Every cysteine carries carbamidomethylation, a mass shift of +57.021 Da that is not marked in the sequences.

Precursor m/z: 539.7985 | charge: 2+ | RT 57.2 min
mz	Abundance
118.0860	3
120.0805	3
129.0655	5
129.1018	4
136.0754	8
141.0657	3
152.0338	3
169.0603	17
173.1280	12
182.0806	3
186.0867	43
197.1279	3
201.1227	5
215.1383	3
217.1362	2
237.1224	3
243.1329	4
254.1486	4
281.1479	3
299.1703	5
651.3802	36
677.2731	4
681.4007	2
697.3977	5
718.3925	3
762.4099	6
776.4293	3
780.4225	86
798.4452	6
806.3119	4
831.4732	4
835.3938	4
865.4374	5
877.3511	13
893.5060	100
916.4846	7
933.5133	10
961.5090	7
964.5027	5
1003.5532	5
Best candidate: GQIELRTYV
How sure: 0.99
Mods: none | Chemical formula: C48H79N13O15 | Calculated monoisotopic mass: 1077.5819 Da | Error: +0.5 ppm | Share of listed intensity explained: 77% | Source protein: Endonuclease G, mitochondrial (ENDOG, Q14249) | Residues: 240-248 | Neutral mass: 1077.582 Da | Stretches of unproven order: G1-Q2, L5-R6
Peak labels:
  118.09 y1
  136.08 imm Y
  169.06 b2-NH3
  186.09 b2
  215.14 internal IE-CO
  243.13 internal IE
  281.15 y2
  299.17 b3
  651.38 y5
  697.40 b6
  762.41 y6-H2O
  780.42 y6
  798.45 b7
  893.51 y7
  933.51 a8
  961.51 b8
  1003.55 y8-H2O

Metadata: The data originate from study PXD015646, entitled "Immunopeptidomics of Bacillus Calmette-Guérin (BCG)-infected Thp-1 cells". Digestion: none; peptides measured without protease treatment. Recorded on Orbitrap Fusion Lumos.